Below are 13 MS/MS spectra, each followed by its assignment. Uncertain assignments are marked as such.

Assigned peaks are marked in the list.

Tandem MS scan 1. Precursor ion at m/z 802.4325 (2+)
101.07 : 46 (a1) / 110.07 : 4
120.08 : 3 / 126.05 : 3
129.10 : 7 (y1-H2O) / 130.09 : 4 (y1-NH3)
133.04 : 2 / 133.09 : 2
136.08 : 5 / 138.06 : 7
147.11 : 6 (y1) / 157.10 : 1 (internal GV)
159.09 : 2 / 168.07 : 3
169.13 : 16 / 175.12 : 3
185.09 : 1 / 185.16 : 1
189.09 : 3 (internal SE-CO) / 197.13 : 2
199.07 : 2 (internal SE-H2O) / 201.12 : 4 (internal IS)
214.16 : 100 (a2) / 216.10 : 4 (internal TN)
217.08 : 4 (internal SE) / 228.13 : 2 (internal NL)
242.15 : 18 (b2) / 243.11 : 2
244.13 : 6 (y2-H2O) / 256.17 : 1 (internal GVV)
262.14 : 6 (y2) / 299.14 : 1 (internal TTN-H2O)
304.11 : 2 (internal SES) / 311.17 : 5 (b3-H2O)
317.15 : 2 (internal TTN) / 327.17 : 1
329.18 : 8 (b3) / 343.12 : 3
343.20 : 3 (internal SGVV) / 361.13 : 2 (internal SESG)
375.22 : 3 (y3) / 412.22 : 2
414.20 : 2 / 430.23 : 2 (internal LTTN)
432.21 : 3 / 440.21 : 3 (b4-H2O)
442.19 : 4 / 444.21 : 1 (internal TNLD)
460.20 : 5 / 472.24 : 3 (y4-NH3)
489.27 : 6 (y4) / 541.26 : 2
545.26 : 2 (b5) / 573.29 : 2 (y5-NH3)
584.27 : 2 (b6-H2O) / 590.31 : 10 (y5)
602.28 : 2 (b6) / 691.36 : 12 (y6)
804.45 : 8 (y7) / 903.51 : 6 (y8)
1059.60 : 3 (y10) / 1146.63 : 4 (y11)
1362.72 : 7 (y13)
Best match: (+57.02)-AISESGVVLTTNLDK
Probability: 75%

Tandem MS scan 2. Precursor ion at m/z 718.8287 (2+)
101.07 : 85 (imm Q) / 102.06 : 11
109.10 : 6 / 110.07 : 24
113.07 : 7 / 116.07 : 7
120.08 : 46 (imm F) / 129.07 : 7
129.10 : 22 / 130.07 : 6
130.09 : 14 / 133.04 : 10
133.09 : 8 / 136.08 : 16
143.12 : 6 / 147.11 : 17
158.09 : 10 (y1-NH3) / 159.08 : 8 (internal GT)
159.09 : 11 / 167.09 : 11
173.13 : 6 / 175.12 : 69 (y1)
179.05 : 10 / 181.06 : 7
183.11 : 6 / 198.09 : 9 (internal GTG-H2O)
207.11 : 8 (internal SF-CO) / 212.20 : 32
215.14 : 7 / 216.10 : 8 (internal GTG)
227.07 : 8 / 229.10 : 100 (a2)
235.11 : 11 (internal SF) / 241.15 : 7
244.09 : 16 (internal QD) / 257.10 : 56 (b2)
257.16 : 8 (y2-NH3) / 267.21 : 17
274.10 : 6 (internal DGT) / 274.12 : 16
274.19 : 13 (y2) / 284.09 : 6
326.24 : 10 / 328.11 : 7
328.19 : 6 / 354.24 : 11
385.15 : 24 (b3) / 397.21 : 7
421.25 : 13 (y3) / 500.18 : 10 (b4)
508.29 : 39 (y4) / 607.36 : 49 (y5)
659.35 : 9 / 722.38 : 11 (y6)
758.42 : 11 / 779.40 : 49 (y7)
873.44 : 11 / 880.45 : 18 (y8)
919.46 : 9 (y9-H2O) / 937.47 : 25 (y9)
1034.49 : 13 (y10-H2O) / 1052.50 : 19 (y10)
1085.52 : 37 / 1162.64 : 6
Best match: C(+39.99)LQDGTGDVSFVR
Probability: 75%

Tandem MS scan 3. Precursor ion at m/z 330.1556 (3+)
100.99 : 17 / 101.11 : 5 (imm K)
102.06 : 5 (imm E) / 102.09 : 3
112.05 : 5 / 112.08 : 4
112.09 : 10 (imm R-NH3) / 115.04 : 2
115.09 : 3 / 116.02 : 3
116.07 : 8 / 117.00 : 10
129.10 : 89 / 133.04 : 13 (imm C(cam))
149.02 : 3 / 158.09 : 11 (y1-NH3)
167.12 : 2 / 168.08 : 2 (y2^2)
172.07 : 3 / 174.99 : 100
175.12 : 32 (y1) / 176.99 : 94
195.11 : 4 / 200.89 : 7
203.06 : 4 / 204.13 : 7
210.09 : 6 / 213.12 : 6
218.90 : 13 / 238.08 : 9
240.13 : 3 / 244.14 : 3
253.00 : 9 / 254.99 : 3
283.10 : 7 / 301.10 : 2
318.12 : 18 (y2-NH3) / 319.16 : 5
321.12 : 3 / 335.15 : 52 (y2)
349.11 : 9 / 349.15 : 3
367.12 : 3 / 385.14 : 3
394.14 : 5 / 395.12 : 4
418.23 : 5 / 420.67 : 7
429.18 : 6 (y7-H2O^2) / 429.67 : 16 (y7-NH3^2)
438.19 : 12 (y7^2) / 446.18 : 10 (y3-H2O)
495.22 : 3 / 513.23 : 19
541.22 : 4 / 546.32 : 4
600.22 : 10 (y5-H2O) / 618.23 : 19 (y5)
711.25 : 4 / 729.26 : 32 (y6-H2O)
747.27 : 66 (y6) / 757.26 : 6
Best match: IKEN(-17.03)GEC(+57.02)R
Probability: 75%

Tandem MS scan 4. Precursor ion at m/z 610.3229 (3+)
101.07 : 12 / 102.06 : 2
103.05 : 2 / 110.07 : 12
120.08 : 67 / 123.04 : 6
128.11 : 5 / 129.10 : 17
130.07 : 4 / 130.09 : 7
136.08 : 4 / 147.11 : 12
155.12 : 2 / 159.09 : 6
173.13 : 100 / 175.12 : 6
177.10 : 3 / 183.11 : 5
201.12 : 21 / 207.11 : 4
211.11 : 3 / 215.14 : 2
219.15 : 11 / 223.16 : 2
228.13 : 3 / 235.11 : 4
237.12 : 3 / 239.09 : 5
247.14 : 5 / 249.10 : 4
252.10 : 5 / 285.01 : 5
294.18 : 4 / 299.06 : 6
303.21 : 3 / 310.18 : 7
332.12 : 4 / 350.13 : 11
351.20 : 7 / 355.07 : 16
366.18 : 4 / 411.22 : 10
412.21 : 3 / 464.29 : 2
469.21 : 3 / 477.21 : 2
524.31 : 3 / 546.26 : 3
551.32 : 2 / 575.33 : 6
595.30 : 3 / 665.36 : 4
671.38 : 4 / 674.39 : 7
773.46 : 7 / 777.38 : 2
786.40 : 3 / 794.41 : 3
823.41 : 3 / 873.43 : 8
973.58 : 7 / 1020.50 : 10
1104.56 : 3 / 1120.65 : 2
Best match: unidentified

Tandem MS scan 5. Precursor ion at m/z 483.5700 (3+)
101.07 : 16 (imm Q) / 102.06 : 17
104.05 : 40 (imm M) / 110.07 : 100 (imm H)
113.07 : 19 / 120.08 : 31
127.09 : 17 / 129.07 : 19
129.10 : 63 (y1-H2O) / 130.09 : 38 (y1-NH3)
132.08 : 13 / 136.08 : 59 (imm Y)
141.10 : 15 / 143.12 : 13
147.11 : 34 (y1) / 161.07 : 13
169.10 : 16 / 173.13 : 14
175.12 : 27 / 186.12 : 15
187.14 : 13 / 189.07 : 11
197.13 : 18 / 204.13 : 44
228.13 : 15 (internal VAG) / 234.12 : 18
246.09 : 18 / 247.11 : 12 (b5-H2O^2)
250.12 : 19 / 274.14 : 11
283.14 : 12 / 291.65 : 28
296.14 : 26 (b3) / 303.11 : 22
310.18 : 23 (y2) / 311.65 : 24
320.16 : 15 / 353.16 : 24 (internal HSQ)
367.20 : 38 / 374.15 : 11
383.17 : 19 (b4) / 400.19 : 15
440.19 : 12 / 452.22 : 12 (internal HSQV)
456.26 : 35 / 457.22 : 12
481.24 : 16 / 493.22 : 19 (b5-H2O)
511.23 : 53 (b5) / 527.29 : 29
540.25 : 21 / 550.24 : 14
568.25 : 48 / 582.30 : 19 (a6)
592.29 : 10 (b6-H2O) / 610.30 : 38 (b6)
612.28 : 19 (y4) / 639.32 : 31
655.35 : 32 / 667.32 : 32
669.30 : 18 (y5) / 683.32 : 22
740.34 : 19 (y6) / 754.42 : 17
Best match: SAHSQVVAGM(+57.02)NYK
Probability: 35%

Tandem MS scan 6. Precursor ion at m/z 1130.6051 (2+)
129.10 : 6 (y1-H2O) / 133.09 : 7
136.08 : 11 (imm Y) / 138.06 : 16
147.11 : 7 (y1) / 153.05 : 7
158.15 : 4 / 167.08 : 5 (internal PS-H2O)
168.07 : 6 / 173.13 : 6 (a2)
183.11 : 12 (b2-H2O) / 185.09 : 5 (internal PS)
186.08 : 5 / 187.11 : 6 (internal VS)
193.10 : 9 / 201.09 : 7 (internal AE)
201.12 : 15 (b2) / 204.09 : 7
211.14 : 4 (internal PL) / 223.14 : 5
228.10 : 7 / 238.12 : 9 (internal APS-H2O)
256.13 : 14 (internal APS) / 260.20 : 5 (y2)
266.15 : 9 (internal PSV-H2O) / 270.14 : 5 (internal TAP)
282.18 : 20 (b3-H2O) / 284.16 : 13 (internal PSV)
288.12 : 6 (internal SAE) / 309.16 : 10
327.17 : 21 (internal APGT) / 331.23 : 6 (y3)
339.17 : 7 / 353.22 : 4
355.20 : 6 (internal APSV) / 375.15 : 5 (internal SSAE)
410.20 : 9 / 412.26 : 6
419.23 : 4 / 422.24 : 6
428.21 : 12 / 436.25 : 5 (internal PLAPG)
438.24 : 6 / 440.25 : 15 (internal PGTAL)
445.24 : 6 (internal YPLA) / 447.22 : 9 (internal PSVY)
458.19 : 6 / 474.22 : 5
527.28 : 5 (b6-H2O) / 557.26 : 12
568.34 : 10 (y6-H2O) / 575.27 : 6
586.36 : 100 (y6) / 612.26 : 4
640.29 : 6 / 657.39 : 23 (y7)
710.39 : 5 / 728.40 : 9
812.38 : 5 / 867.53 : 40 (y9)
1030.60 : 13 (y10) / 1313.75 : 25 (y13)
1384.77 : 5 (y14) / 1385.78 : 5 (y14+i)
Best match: VTVSSAETTAPSVYPLAPGTALK
Probability: 90%
Monoisotopic mass: 2259.1998 Da
Bond coverage: 10 of 22
Termini: one end was not made by the enzyme
Order taken from the database: V1-T2, V3-T9, P11-V13, P15-L16, P18-T20

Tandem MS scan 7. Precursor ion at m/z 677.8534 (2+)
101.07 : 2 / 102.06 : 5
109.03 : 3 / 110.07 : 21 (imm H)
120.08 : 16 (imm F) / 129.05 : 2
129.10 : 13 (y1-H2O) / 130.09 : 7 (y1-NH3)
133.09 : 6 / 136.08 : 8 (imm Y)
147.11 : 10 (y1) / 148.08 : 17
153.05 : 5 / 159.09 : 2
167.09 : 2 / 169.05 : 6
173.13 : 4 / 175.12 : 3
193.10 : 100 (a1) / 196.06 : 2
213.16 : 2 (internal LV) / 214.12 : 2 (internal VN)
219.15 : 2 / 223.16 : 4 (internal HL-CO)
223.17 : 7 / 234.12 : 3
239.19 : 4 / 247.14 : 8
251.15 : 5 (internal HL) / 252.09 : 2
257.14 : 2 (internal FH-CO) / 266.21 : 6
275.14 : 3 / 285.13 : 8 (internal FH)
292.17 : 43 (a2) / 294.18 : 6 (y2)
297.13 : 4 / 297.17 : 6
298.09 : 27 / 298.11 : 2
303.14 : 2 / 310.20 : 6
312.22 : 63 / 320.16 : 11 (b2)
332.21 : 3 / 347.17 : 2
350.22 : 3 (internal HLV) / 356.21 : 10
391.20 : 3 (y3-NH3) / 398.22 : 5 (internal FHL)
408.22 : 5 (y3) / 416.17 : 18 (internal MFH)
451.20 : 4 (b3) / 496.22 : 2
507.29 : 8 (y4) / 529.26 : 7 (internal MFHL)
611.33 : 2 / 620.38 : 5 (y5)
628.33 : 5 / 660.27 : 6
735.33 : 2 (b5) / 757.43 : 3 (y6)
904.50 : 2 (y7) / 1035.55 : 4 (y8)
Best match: (+57.02)-YVMFHLVNFK
Probability: 75%

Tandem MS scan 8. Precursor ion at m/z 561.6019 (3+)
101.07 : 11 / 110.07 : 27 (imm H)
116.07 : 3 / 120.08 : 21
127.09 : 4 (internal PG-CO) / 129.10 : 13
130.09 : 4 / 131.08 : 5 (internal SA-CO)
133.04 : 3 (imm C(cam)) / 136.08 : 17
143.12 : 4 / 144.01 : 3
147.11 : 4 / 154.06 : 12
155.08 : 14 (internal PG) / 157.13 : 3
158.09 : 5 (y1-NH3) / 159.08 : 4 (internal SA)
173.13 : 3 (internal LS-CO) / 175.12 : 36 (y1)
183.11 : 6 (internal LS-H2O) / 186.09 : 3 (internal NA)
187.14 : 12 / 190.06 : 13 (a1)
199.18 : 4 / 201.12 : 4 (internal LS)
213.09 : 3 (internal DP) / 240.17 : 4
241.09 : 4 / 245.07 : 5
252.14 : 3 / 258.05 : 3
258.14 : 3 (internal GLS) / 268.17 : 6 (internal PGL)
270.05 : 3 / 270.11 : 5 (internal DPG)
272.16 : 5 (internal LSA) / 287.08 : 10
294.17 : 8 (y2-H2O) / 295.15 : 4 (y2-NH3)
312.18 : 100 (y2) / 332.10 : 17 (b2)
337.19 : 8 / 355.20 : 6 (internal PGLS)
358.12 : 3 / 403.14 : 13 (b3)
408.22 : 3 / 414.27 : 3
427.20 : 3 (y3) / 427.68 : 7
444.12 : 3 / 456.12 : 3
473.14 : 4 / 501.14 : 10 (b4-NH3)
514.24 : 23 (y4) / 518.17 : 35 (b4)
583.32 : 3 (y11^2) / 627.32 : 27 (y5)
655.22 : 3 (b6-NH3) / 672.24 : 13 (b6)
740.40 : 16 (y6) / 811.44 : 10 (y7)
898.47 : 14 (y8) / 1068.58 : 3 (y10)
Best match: (+57.02)-C(+57.02)NADPGLSALLSDHR
Probability: 75%

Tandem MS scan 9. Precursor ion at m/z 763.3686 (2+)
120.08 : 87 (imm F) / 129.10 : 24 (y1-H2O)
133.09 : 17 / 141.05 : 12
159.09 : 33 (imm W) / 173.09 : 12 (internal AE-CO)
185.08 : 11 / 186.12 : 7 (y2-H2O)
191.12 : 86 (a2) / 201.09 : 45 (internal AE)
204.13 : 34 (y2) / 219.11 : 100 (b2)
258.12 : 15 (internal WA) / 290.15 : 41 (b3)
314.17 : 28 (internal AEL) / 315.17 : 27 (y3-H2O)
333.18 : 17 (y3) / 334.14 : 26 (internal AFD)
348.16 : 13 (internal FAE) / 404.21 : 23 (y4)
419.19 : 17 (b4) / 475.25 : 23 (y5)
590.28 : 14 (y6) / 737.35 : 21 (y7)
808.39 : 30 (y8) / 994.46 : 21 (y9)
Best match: AFAELWAFDAAQ(+0.98)GK
Probability: 99%
Monoisotopic mass: 1524.7249 Da
Bond coverage: 11 of 13
Order taken from the database: A1-F2, G13-K14

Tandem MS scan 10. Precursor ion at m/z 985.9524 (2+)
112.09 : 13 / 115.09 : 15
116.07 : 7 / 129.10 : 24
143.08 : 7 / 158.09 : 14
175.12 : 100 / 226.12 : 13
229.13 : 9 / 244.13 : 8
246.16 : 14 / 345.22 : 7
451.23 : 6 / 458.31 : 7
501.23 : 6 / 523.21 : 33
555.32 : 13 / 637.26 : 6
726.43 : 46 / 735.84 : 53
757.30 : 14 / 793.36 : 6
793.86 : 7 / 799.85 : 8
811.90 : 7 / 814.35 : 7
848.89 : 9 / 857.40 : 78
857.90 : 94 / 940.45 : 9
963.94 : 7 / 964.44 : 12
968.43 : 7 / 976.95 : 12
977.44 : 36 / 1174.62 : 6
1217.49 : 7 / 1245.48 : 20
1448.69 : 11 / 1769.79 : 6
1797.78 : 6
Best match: no confident match

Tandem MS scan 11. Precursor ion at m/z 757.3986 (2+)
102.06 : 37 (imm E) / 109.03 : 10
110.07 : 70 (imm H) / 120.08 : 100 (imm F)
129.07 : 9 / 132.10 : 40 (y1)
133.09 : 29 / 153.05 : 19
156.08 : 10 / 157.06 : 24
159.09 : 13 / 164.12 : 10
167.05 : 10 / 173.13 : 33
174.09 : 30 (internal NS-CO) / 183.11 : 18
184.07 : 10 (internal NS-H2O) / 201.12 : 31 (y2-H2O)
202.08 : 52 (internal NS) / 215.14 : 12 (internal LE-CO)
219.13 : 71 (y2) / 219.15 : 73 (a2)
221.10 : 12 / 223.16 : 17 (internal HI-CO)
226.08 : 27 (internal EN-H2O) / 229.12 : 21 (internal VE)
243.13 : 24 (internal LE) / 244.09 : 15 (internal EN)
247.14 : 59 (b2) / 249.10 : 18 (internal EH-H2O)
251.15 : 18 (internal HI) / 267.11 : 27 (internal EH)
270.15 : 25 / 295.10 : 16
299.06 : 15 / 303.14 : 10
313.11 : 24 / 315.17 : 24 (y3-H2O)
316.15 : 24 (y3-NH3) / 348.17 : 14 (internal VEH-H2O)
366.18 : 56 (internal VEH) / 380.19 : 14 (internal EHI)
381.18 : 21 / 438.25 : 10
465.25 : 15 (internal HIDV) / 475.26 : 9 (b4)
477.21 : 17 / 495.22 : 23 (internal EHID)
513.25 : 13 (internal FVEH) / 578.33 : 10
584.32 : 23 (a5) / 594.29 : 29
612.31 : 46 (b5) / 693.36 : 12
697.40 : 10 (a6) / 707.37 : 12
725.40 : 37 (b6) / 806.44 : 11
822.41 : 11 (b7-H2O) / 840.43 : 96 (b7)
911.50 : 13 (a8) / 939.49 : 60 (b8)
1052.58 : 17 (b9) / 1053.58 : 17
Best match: VFVEHIDVLENSL
Probability: 99%
Monoisotopic mass: 1512.7824 Da
Bond coverage: 9 of 12
Termini: one end was not made by the enzyme
Order taken from the database: V1-F2, V3-E4, E10-N11

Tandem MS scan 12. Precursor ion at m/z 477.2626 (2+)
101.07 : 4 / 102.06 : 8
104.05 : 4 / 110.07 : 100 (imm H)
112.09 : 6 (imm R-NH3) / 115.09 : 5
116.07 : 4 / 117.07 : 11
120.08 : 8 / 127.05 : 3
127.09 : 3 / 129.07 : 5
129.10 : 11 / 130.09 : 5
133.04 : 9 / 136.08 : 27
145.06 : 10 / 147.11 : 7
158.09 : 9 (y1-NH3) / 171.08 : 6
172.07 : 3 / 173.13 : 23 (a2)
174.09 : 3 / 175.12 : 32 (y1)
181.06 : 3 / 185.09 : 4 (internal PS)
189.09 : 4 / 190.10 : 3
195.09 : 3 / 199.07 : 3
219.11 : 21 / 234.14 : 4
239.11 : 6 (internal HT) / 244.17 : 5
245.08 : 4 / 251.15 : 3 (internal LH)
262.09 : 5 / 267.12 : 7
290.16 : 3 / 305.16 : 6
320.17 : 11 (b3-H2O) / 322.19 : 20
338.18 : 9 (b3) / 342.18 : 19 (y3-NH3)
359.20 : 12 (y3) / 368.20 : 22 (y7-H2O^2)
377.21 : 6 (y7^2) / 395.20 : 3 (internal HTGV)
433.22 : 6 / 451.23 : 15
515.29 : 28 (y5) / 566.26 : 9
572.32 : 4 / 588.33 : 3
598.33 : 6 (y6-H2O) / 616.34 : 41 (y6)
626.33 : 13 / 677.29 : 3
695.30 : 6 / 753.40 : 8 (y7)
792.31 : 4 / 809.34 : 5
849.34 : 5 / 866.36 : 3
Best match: SLHTGVPSR
Probability: 99%
Monoisotopic mass: 952.5090 Da
Bond coverage: 5 of 8
Termini: one end was not made by the enzyme
Order taken from the database: S1-L2, G5-V6, P7-S8

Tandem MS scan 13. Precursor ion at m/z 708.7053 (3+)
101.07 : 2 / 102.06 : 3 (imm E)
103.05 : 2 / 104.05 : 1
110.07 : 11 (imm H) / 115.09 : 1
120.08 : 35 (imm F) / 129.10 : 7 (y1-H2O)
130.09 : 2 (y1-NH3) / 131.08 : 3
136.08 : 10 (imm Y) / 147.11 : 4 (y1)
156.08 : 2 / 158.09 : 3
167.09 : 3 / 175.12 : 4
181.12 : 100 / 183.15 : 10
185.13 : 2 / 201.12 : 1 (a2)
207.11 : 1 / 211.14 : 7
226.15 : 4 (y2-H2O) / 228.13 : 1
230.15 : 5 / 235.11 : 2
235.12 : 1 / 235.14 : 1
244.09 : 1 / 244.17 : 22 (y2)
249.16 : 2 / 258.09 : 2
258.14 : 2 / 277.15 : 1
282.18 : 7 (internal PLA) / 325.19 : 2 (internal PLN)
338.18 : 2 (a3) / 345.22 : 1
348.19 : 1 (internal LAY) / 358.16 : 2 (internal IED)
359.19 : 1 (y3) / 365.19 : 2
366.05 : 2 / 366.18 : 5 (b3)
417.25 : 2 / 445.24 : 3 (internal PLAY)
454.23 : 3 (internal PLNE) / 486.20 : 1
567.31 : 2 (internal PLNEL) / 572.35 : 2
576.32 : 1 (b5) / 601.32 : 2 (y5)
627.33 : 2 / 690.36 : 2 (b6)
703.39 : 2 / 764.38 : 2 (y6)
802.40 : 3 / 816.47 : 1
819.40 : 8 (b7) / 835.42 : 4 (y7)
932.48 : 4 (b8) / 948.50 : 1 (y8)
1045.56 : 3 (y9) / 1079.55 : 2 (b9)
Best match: N(+0.98)LHPLNELFPLAYIEDPK
Probability: 75%
Other candidates: NLHPLN(+0.98)ELFPLAYIEDPK - 10%
Same sequence; the site is what is uncertain.

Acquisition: The sample comes from Rattus norvegicus. The digest was prepared with trypsin.